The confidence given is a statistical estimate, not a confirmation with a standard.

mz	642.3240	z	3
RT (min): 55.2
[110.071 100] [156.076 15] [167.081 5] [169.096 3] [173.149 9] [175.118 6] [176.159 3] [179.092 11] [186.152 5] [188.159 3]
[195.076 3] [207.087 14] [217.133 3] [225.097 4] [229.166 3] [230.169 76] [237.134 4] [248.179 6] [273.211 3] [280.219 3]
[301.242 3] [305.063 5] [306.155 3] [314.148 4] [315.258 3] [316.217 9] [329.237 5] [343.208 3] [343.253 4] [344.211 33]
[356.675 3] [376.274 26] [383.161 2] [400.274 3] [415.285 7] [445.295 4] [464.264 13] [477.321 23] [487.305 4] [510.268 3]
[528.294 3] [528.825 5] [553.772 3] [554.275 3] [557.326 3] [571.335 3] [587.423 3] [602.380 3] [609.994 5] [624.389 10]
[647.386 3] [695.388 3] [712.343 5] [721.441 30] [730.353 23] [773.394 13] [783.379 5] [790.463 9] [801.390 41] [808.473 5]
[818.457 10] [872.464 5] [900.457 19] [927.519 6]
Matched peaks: 376.274 [y(1)+ +K[+229.1629]], 477.321 [y(2)+ +T], 624.389 [y(3)+ +F], 721.441 [y(4)+ +P], 344.211 [b(1)+ +[+229.1629]-N], 528.294 [b(3)+ +PS], 730.353 [b(5)+ +DS], 801.390 [b(6)+ +A], 900.457 [b(7)+ +V], 790.463 [y(5)-H3PO4+], 927.519 [y(6)-H3PO4+], 464.264 [y(6)-H3PO4++], 554.275 [y(7)-NH3++], 712.343 [b(5)-H2O+], 783.379 [b(6)-H2O+], 553.772 [b(9)-H3PO4++], 316.217 [a(1)+], 773.394 [a(6)+], 872.464 [a(7)+], 237.134 [internal-VH], 305.063 [internal-HS[+79.9663]], 110.071 [H immonium], 230.169 [cleaved tag]
ID: [+229.1629]-NPSDSAVHS[+79.9663]PFTK[+229.1629]
Conf.: near certain
Formula: C76[13C]8H132N19[15N]2O28P
Monoisotopic mass: 1923.9497 Da
Bonds covered: 9 of 12
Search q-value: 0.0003

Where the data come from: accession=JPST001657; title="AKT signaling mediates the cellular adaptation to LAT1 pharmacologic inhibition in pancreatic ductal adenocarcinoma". The origin of the sample is Homo sapiens. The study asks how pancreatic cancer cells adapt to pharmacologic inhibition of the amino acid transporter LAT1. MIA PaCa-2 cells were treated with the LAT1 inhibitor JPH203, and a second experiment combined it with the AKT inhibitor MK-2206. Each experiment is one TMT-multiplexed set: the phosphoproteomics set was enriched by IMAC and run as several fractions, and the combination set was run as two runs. Digestion of the proteins employed trypsin. Run on Q Exactive.